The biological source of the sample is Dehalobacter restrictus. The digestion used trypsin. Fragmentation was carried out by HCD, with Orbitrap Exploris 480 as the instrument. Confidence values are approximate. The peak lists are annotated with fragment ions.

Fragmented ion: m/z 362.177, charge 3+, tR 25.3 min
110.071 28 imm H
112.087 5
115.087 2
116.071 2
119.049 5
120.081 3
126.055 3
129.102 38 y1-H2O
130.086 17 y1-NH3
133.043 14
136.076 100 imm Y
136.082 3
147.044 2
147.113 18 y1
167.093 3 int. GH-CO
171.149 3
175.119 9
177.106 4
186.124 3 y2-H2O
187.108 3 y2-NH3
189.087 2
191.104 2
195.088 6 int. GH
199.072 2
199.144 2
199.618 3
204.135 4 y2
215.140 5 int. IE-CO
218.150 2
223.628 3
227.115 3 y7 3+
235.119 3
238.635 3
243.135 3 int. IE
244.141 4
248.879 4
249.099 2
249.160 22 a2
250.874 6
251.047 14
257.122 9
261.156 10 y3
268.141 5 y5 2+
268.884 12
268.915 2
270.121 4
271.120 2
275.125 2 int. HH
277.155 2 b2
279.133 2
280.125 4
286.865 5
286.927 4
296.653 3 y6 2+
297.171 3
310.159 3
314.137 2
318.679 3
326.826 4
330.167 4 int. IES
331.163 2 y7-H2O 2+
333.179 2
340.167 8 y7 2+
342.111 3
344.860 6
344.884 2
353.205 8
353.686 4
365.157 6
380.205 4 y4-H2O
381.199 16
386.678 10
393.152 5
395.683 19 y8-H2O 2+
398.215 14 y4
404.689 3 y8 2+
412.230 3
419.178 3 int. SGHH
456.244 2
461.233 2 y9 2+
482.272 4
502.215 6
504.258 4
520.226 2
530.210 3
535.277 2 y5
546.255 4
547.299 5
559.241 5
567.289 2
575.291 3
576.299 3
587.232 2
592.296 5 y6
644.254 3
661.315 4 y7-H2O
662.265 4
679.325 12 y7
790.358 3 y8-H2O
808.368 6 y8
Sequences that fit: {"YIESGHHGGK": 0.99}
Calculated monoisotopic mass: 1083.5098 Da | Bond coverage: 9 of 9 | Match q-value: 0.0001 | Protein match: Putative K(+)-stimulated pyrophosphate-energized sodium pump (hppA, A0A857DK69) | Position in protein: 615-624 | Precursor neutral mass: 1083.509 Da | Order taken from the database: none